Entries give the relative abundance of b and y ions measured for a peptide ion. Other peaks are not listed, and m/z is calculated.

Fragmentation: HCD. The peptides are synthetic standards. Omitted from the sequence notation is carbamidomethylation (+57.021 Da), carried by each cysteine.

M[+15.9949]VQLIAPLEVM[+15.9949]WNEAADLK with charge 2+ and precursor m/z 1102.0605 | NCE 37
(147.1128, 4) = y1
(247.1111, 27) = b2
(260.1969, 8) = y2
(375.1697, 100) = b3
(375.2238, 6) = y3
(446.2609, 5) = y4
(488.2537, 38) = b4
(517.2980, 7) = y5
(601.3378, 6) = b5
(646.3406, 6) = y6
(672.3749, 1) = b6
(760.3835, 10) = y7
(946.4629, 10) = y8
(1093.4983, 4) = y9
(1192.5667, 2) = y10
(1321.6093, 1) = y11
(1531.7461, 4) = y13
(1602.7832, 2) = y14

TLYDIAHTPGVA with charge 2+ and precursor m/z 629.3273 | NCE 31
(215.1390, 100) = b2
(343.1976, 37) = y4
(444.2453, 24) = y5
(581.3042, 21) = y6
(814.4094, 18) = b7
(880.4523, 17) = y9
(1043.5156, 67) = y10
(1069.5312, 54) = b10

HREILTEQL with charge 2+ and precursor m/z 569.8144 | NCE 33
(132.1019, 16) = y1
(260.1605, 16) = y2
(268.6506, 10) = b4^2+
(294.1673, 13) = b2
(325.1927, 22) = b5^2+
(375.7165, 29) = b6^2+
(389.2031, 1) = y3
(423.2099, 14) = b3
(440.2378, 49) = b7^2+
(504.2671, 29) = b8^2+
(536.2939, 43) = b4
(603.3348, 1) = y5
(649.3780, 75) = b5
(750.4257, 35) = b6
(879.4683, 100) = b7
(1001.5626, 3) = y8
(1007.5269, 17) = b8

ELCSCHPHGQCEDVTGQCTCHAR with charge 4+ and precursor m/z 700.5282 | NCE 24
(243.1339, 18) = b2
(246.1561, 4) = y2
(272.1265, 1) = y4^2+
(322.6503, 2) = y5^2+
(383.2150, 4) = y3
(402.6656, 7) = y6^2+
(403.1646, 8) = b3
(466.6949, 4) = y7^2+
(495.2056, 9) = y8^2+
(511.2026, 2) = b8^2+
(531.8783, 1) = y13^3+
(543.2456, 7) = y4
(545.7295, 10) = y9^2+
(593.5716, 2) = y15^3+
(595.2637, 5) = y10^2+
(603.7426, 2) = b10^2+
(604.2363, 1) = b15^3+
(639.2579, 2) = y16^3+
(644.2933, 14) = y5
(652.7772, 4) = y11^2+
(665.9296, 3) = b17^3+
(671.6088, 26) = y17^3+
(717.2952, 15) = y18^3+
(717.2985, 15) = y12^2+
(770.6387, 15) = y19^3+
(787.2862, 5) = b6
(797.3138, 10) = y13^2+
(799.6494, 44) = y20^3+
(804.3240, 17) = y6
(805.7927, 8) = b13^2+
(806.2993, 8) = b20^3+
(852.9929, 100) = y21^3+
(855.3269, 7) = b14^2+
(861.3431, 2) = y14^2+
(889.8538, 9) = y15^2+
(890.6876, 4) = y22^3+
(905.8507, 4) = b15^2+
(932.3825, 3) = y7
(934.3615, 4) = b16^2+
(989.4040, 13) = y8
(998.3907, 5) = b17^2+
(1006.9096, 6) = y17^2+
(1090.4517, 5) = y9

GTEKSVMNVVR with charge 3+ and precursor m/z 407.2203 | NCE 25
(159.0764, 9) = b2
(175.1190, 14) = y1
(187.1315, 1) = y3^2+
(244.1530, 3) = y4^2+
(274.1874, 46) = y2
(288.1190, 1) = b3
(309.6732, 4) = y5^2+
(373.2558, 37) = y3
(416.2140, 3) = b4
(466.7709, 7) = y8^2+
(473.7368, 1) = b9^2+
(487.2987, 100) = y4
(503.2460, 9) = b5
(523.2710, 2) = b10^2+
(531.2922, 15) = y9^2+
(602.3144, 49) = b6
(618.3392, 22) = y5
(717.4076, 3) = y6
(733.3549, 12) = b7
(804.4396, 13) = y7
(847.3978, 9) = b8

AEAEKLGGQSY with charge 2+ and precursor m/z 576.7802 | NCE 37
(182.0812, 66) = y1
(201.0870, 100) = b2
(269.1132, 44) = y2
(272.1241, 17) = b3
(397.1718, 2) = y3
(401.1667, 9) = b4
(511.2147, 2) = y5
(529.2617, 4) = b5
(642.3457, 10) = b6
(699.3672, 4) = b7
(752.3937, 19) = y7
(756.3887, 3) = b8
(881.4363, 8) = y8
(884.4472, 4) = b9
(952.4734, 26) = y9
(971.4792, 1) = b10
(1081.5160, 1) = y10

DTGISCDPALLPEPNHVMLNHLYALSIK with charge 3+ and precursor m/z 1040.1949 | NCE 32
(147.1128, 13) = y1
(217.0819, 18) = b2
(260.1969, 5) = y2
(274.1034, 52) = b3
(347.2289, 20) = y3
(387.1874, 29) = b4
(460.3130, 12) = y4
(474.2195, 16) = b5
(531.3501, 19) = y5
(634.2501, 6) = b6
(694.4134, 18) = y6
(749.2770, 8) = b7
(769.9292, 5) = y13^2+
(807.4974, 5) = y7
(875.4771, 40) = y15^2+
(917.3669, 4) = b9
(939.9984, 3) = y16^2+
(944.5564, 6) = y8
(988.5248, 100) = y17^2+
(1030.4509, 7) = b10
(1045.0668, 34) = y18^2+
(1058.5994, 7) = y9
(1101.6088, 10) = y19^2+
(1143.5350, 6) = b11
(1171.6833, 4) = y10
(1185.6538, 46) = y21^2+
(1243.1672, 4) = y22^2+
(1302.7239, 12) = y11
(1323.1825, 4) = y23^2+
(1366.6986, 12) = y24^2+
(1401.7922, 6) = y12
(1538.8512, 3) = y13
(1749.9469, 7) = y15
(1976.0422, 13) = y17

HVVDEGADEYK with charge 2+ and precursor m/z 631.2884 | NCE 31
(147.1128, 13) = y1
(237.1346, 85) = b2
(310.1761, 25) = y2
(336.2030, 10) = b3
(354.6692, 1) = b7^2+
(412.1827, 1) = b8^2+
(439.2187, 10) = y3
(451.2299, 8) = b4
(554.2457, 5) = y4
(580.2725, 5) = b5
(625.2828, 3) = y5
(637.2940, 3) = b6
(682.3043, 13) = y6
(708.3311, 5) = b7
(811.3469, 15) = y7
(823.3581, 14) = b8
(926.3738, 23) = y8
(952.4007, 21) = b9
(1025.4421, 100) = y9
(1115.4640, 4) = b10
(1124.5106, 26) = y10